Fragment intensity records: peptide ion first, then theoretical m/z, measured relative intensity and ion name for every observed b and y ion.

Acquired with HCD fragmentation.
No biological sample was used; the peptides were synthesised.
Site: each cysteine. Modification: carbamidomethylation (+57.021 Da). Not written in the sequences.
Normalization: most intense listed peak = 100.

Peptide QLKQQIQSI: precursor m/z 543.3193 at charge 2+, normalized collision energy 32
132.102 48 y1+
219.134 100 y2+
242.150 32 b2+
313.685 11 b5++
347.193 12 y3+
370.245 9 b3+
434.256 3 b7++
477.772 6 b8++
498.303 36 b4+
588.335 2 y5+
626.362 44 b5+
716.394 1 y6+
739.446 28 b6+
844.489 22 y7+
867.505 8 b7+
954.537 3 b8+
957.573 4 y8+

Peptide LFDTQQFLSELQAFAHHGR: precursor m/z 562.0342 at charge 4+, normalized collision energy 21
175.119 1 y1+
232.140 1 y2+
253.633 1 y4++
261.160 8 b2+
289.151 1 y5++
308.491 1 y8+++
346.186 1 y9+++
362.686 1 y6++
369.199 1 y3+
376.187 2 b3+
389.200 1 y10+++
398.204 3 y7++
418.211 8 y11+++
455.906 6 y12+++
462.233 8 y8++
477.234 2 b4+
504.928 4 y13+++
506.258 1 y4+
518.775 14 y9++
547.615 2 y14+++
577.295 1 y5+
583.297 14 y10++
590.301 2 y15+++
605.293 5 b5+
623.983 3 y16+++
626.813 100 y11++
662.326 9 y17+++
683.355 43 y12++
711.348 4 y18+++
724.364 1 y6+
733.352 19 b6+
756.889 19 y13++
795.401 1 y7+
820.918 6 y14++
880.420 15 b7+
884.948 1 y15++
923.459 1 y8+
935.471 1 y16++
993.504 2 b8+
1080.536 1 b9+
1209.579 1 b10+

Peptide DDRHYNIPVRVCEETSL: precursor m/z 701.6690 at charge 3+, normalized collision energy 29
110.071 13 immonium H
132.102 69 y1+
219.134 79 y2+
320.182 8 y3+
344.146 13 b5++
387.162 11 b3+
401.167 89 b6++
457.709 33 b7++
506.236 6 b8++
524.221 13 b4+
683.355 24 b11++
687.284 7 b5+
763.370 7 b12++
801.327 21 b6+
827.891 29 b13++
892.413 100 b14++
914.411 14 b7+
942.937 51 b15++
986.453 28 b16++
1189.588 17 y10+

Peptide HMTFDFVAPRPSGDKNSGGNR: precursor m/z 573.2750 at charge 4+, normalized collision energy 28
175.119 17 y1+
269.107 100 b2+
302.644 12 y6++
346.183 6 y3+
366.691 16 y7++
370.154 12 b3+
390.163 6 b6++
403.205 50 y4+
439.697 12 b7++
490.237 92 y5+
544.758 6 y11++
553.617 39 y16+++
591.959 10 y17+++
600.954 20 b16+++
604.280 70 y6+
629.965 9 b17+++
632.250 42 b5+
640.982 19 y18+++
671.335 65 y13++
674.664 53 y19+++
706.853 69 y14++
722.346 10 b13++
732.375 13 y7+
756.387 39 y15++
779.318 39 b6+
779.859 30 b14++
829.922 18 y16++
843.906 27 b15++
878.387 17 b7+
887.435 42 y17++
960.969 13 y18++

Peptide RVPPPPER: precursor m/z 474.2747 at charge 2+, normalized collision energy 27
175.119 100 y1+
256.177 38 b2+
346.690 35 y6++
692.373 72 y6+
773.430 73 b7+
791.441 35 y7+

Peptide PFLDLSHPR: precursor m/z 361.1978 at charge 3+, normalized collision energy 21
136.589 1 y2++
175.119 9 y1+
205.119 19 y3++
245.128 26 b2+
248.635 10 y4++
272.172 95 y2+
305.177 39 y5++
358.213 7 b3+
362.690 34 y6++
405.711 12 b7++
409.231 39 y3+
419.233 100 y7++
473.239 38 b4+
492.767 99 y8++
496.263 48 y4+
586.324 9 b5+
609.347 28 y5+
673.356 6 b6+
724.374 68 y6+
810.414 1 b7+
837.458 7 y7+

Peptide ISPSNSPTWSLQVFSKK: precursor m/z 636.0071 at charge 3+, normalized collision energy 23
147.113 2 y1+
201.123 26 b2+
362.240 1 y3+
509.308 2 y4+
608.377 1 y5+
660.869 3 y11++
704.385 3 y12++
736.435 1 y6+
761.407 6 y13++
804.923 10 y14++
853.449 100 y15++
896.965 15 y16++

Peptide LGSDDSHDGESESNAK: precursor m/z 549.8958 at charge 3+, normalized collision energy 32
147.113 7 y1+
171.113 14 b2+
218.150 6 y2+
258.145 1 b3+
318.153 1 y6++
332.193 3 y3+
373.172 1 b4+
414.162 1 b8++
419.225 7 y4+
537.228 11 y10++
548.267 3 y5+
580.744 11 y11++
635.299 8 y6+
638.258 10 y12++
695.771 10 y13++
739.287 35 y14++
764.342 2 y7+
767.798 100 y15++
821.364 11 y8+
936.391 13 y9+
1073.449 3 y10+
1160.481 1 y11+

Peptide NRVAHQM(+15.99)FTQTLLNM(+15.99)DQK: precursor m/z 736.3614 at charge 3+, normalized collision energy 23
147.113 17 y1+
275.171 22 y2+
353.691 17 b6++
390.198 15 y3+
427.208 35 b7++
441.257 15 b4+
500.743 39 b8++
551.267 50 b9++
553.779 15 y9++
578.316 42 b5+
615.296 75 b10++
651.277 52 y5+
665.820 53 b11++
706.374 24 b6+
722.362 100 b12++
764.361 52 y6+
778.904 43 b13++
815.384 16 y13++
835.925 35 b14++
877.445 19 y7+
883.914 23 y14++
966.956 54 b16++
978.492 47 y8+
1030.986 33 b17++
1101.526 26 b9+
1106.551 41 y9+
1207.599 26 y10+

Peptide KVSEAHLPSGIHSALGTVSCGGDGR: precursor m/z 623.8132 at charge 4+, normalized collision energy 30
175.119 9 y1+
232.140 33 y2+
311.124 22 y6++
326.674 32 b6++
347.167 7 y3+
354.640 20 y7++
383.216 21 b7++
404.189 14 y4+
419.563 5 b12+++
448.574 6 b13+++
461.210 84 y5+
472.253 17 b14+++
496.240 4 y15+++
503.769 4 b10++
509.947 7 b15+++
515.282 7 b5+
528.955 9 b16+++
562.637 9 b17+++
575.269 4 y12++
621.241 57 y6+
624.671 15 b19+++
628.841 7 b12++
652.341 30 b6+
672.357 6 b13++
687.315 9 y14++
707.875 18 b14++
708.273 100 y7+
754.371 7 b23+++
764.418 14 b15++
765.425 31 b7+
792.928 17 b16++
807.341 11 y8+
843.452 43 b17++
864.410 22 y18++
892.986 11 b18++
908.389 7 y9+
936.502 8 b19++
965.411 16 y10+

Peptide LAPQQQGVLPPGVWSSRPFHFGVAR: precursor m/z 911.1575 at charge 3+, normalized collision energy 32
175.119 5 y1+
185.128 2 b2+
246.156 1 y2+
282.181 1 b3+
402.246 1 y4+
410.240 1 b4+
538.298 2 b5+
549.314 1 y5+
587.317 1 y10++
630.833 1 y11++
666.357 1 b6+
686.373 1 y6+
723.873 3 y12++
773.407 1 y13++
801.918 1 y14++
822.447 1 b8+
833.442 1 y7+
850.444 25 y15++
898.971 100 y16++
930.494 4 y8+
935.531 1 b9+
955.513 43 y17++
1005.047 9 y18++
1033.558 51 y19++
1097.587 29 y20++
1161.616 25 y21++
1225.646 3 y22++
1243.658 1 b23++
1260.660 1 y11+
1274.172 2 y23++
1796.934 1 y16+

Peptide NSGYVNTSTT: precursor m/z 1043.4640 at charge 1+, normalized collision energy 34
120.066 1 y1+
202.082 78 b2+
221.113 6 y2+
259.104 100 b3+
409.193 2 y4+
422.167 56 b4+
521.235 15 b5+
523.236 3 y5+
635.278 2 b6+
736.326 3 b7+

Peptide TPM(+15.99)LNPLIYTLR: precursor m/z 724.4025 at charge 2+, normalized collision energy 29
175.119 19 y1+
199.108 14 b2+
346.143 12 b3+
389.251 10 y3+
459.227 27 b4+
552.314 37 y4+
573.270 56 b5+
625.352 24 y10++
665.398 11 y5+
673.879 77 y11++
875.535 100 y7+
896.491 11 b8+
989.578 43 y8+
1102.662 21 y9+
1249.697 9 y10+

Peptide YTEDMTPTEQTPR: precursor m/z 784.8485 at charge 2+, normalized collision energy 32
175.119 10 y1+
265.118 13 b2+
509.188 13 b4+
828.421 100 y7+
929.469 35 y8+
1060.509 16 y9+
1175.536 13 y10+
1304.579 20 y11+